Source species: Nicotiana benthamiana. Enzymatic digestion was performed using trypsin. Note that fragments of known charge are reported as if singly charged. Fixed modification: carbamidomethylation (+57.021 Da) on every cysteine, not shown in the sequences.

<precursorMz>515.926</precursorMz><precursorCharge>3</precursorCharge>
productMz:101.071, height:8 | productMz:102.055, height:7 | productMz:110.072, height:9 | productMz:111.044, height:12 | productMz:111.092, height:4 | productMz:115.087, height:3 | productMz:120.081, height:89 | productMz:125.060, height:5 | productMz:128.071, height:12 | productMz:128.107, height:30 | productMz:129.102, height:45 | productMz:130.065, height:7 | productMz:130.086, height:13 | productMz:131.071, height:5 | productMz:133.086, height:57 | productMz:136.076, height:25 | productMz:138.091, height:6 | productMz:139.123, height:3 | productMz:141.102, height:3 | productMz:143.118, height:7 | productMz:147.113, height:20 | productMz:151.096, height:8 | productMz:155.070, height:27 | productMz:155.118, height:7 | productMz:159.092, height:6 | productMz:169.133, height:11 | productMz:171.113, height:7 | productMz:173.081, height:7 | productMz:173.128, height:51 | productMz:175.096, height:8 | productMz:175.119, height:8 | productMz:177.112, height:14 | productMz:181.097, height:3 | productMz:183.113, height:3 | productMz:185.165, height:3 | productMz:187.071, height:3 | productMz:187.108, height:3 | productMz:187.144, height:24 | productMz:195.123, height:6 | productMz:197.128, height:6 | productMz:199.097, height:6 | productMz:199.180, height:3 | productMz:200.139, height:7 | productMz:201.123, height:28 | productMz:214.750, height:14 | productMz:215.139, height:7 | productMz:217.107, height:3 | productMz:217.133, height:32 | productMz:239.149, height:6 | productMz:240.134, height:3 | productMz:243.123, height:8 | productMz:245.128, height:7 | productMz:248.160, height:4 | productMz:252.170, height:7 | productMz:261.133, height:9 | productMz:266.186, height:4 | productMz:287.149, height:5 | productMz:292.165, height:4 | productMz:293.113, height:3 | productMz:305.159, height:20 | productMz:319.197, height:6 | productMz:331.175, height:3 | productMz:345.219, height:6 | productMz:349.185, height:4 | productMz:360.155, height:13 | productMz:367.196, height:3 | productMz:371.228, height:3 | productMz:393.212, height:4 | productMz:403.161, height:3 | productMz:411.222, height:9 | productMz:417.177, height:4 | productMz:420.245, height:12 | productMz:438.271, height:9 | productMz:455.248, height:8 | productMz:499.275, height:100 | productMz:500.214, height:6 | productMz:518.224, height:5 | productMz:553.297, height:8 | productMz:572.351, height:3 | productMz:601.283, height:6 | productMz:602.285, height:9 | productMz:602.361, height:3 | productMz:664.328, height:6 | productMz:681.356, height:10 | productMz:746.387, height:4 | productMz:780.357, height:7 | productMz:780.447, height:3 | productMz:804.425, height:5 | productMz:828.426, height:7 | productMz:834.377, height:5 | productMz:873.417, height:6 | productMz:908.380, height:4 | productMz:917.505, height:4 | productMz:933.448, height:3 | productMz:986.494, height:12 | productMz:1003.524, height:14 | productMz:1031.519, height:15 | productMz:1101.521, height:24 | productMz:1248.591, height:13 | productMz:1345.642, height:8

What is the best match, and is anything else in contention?
- VTPFDGTFQDYKK, probability 0.99

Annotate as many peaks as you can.
147.113 is y1 | 438.271 is y3 | 553.297 is y4 | 681.356 is y5 | 828.426 is y6 | 986.494 is y8 | 1101.521 is y9 | 1248.591 is y10 | 1345.642 is y11 | 201.123 is b2 | 129.102 is y1-H2O | 130.086 is y1-NH3 | 664.328 is y5-NH3 | 183.113 is b2-H2O | 173.128 is a2 | 360.155 is internal PFD | 417.177 is internal PFDG | 518.224 is internal PFDGT | 101.071 is imm. Q | 120.081 is imm. F | 136.076 is imm. Y